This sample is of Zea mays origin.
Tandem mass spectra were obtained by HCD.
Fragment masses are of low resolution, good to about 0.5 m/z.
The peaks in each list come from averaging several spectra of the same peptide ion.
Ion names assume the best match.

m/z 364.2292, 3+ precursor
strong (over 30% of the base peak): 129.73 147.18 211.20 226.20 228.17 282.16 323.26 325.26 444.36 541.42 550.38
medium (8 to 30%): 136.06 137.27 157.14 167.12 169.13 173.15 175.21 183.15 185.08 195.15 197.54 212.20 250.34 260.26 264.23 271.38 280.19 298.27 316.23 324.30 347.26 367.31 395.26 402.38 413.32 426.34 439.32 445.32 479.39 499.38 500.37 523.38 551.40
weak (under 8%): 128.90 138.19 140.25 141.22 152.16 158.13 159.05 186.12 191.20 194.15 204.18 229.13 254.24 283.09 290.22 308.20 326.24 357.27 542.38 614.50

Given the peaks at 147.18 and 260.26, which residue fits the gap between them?
The step is 113.08; leucine or isoleucine (L/I) has residue mass 113.08 and matches it.

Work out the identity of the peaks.
147.18 -> y1 +K, 260.26 -> y2 +L, 347.26 -> y3 +S, 444.36 -> y4 +P, 541.42 -> y5 +P, 271.38 -> y5 2+, 228.17 -> b2 +AR, 325.26 -> b3 +P, 550.38 -> b5 +PK, 426.34 -> y4-H2O, 308.20 -> b3-NH3, 445.32 -> y4 M+1, 542.38 -> y5 M+1, 551.40 -> b5 M+1

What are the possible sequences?
ARPPKPPSLK, very high, 99%

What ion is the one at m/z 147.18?
The peak at m/z 147.18 is assigned to y1, which represents the last residue (K), charge 1+.

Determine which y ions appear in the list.
y1, y2, y3, y4 and y5.

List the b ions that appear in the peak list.
b2, b3 and b5.